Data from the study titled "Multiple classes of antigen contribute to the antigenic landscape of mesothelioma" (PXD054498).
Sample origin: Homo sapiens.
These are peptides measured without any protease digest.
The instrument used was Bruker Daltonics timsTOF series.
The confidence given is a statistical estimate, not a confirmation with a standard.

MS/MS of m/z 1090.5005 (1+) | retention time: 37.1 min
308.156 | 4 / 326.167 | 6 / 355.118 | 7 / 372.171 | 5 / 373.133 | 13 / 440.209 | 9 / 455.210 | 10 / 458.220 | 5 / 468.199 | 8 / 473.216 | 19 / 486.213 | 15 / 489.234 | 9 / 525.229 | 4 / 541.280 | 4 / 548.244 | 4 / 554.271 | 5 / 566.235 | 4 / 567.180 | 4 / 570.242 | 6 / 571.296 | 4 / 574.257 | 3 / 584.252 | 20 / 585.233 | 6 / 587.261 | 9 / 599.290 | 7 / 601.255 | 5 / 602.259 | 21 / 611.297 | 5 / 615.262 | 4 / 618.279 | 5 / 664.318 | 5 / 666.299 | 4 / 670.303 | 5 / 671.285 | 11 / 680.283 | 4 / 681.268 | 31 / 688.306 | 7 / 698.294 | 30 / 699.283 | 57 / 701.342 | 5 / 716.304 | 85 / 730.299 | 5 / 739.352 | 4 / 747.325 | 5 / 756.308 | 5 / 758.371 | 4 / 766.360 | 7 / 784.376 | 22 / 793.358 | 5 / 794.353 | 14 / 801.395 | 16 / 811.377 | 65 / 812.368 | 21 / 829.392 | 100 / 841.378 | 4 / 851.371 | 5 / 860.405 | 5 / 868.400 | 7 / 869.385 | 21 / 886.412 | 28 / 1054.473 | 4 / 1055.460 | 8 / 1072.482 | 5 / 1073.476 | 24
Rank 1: ETIEENIGW
Certainty: almost certain, 99%
Other candidates: nothing close
Chemical formula: C48H71N11O18; Precursor error: -4.2 ppm; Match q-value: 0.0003; Source protein: Endoplasmic reticulum aminopeptidase 1 (ERAP1, Q9NZ08); Protein positions: 913-921
Ions assigned: 355.118 internal-EEN-18; 372.171 internal-IEE; 373.133 internal-EEN; 455.210 b(4)-18; 473.216 b(4); 486.213 internal-IEEN; 489.234 y(4); 574.257 a(5); 584.252 b(5)-18; 601.255 y(5)-17; 602.259 b(5); 618.279 y(5); 688.306 a(6); 698.294 b(6)-18; 699.283 b(6)-17; 716.304 b(6); 730.299 y(6)-17; 747.325 y(6); 801.395 a(7); 811.377 b(7)-18; 812.368 b(7)-17; 829.392 b(7); 860.405 y(7); 868.400 b(8)-18; 869.385 b(8)-17; 886.412 b(8); 1072.482 precursor-18; 1073.476 precursor-17